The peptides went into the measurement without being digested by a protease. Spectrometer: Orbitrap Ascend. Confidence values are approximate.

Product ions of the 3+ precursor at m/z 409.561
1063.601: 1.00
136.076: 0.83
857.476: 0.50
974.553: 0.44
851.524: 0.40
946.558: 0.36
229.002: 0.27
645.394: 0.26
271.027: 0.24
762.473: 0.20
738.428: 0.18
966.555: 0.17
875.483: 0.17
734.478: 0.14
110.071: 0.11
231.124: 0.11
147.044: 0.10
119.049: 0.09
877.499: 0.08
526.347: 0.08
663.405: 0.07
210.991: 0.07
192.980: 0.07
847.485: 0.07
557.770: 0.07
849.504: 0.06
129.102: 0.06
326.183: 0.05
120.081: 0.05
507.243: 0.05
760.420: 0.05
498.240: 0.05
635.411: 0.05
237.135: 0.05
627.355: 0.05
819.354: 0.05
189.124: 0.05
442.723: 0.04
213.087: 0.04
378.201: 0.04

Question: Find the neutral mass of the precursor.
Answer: 1225.661 Da; that is (m/z − 1.00728) times 3.

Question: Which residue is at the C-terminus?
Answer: That is alanine (A).

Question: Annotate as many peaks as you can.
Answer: {"y2": 189.124, "y3": 326.183, "y7": 851.524, "y8": 966.555, "y9": 1063.601, "b6-H2O++": 378.201, "internal PD": 213.087, "internal HV": 237.135, "internal IRQK": 526.347, "internal PDIRQK": 738.428, "imm H": 110.071, "imm Y": 136.076}

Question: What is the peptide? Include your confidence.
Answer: YPDIRQKHVA, probability 99%

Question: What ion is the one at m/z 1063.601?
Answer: Peak at m/z 1063.601, assigned y9: the last 9 residues (PDIRQKHVA), charge 1+.